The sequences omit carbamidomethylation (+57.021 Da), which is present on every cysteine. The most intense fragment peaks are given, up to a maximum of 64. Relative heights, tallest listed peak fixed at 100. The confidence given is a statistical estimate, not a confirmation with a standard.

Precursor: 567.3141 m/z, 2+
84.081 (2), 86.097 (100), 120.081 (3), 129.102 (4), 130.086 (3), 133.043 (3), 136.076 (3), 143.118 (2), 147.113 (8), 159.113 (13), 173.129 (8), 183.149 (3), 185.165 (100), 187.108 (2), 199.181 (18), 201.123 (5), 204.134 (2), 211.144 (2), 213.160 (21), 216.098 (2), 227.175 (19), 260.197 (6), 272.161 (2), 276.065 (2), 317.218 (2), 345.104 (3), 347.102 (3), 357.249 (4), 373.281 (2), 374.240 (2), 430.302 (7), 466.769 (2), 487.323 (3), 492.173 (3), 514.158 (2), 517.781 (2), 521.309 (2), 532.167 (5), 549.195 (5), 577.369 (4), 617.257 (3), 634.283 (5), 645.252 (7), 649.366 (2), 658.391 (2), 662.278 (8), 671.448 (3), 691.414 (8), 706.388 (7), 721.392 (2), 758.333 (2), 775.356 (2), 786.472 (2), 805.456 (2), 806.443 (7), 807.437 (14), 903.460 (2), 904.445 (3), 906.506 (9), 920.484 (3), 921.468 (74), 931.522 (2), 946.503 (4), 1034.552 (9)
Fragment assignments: 147.113: y1, 260.197: y2, 373.281: y3, 430.302: y4, 577.369: y5, 691.414: y6, 806.443: y7, 921.468: y8, 1034.552: y9, 517.781: y9^2, 213.160: b2, 129.102: y1-H2O, 130.086: y1-NH3, 903.460: y8-H2O, 904.445: y8-NH3, 185.165: a2, 199.181: int. II-CO, 227.175: int. II, 345.104: int. N(deam)DN, 492.173: int. N(deam)DNF, 84.081: Imm-K-NH3, 86.097: Imm-L/I, 120.081: Imm-F
Proposed sequence: VIN(deam)DNFGIIK (confidence 98%)
Chemical formula: C52H84N12O16
Theoretical neutral mass: 1132.6128 Da
Mass error: +0.7 ppm
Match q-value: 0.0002
From protein: Glyceraldehyde-3-phosphate dehydrogenase 2 (gap2, P80505)
Residues: 165-174
Organism: Synechocystis sp.
Residues the ladder does not order: none

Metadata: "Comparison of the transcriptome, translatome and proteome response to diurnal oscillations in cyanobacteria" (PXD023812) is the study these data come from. Organism of origin: Synechocystis sp. PCC 6803 substr. GT-I. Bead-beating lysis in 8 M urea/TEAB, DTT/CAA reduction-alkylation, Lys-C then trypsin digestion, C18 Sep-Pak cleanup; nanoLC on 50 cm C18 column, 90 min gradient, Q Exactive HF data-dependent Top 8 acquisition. Conditions of this sample: strain: PCC 6803 substrain GT-I; material: cells; medium: BG-11; setting: turbidostat photobioreactor, artificial day-night light regime, 7% CO2. Enzymatic digestion was performed using trypsin. Tandem mass spectra were obtained on Q Exactive HF by means of HCD fragmentation.